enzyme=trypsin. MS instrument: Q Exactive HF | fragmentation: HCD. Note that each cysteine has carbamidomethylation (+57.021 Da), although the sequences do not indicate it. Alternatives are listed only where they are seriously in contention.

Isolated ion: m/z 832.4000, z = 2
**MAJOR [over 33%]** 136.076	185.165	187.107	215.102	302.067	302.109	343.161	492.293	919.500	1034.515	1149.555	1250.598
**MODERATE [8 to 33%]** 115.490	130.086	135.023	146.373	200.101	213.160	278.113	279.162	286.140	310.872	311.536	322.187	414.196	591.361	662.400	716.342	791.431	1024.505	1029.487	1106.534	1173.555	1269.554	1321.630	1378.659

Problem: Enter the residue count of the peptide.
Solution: Residues: 17.

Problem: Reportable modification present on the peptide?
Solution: Yes, this peptide carries deamidation on N8.

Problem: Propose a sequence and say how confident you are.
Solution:
1. DVAGATDN(+0.98)GAEAVGLFR - confident, 99%

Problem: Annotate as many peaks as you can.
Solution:
1250.598 → y12
215.102 → b2
492.293 → y4
187.107 → a2
343.161 → b4
1149.555 → y11
919.500 → y9
1034.515 → y10
662.400 → y6
591.361 → y5
1378.659 → y14
1321.630 → y13
286.140 → b3
791.431 → y7
322.187 → y2
414.196 → b5
716.342 → y15-18^2
200.101 → int(AGA)

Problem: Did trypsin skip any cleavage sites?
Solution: It has none.

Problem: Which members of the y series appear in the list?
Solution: y2, y4, y5, y6, y7, y9, y10, y11, y12, y13 and y14.

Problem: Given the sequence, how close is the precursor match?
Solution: The theoretical m/z is 832.3997, which gives an error of +0.3 ppm.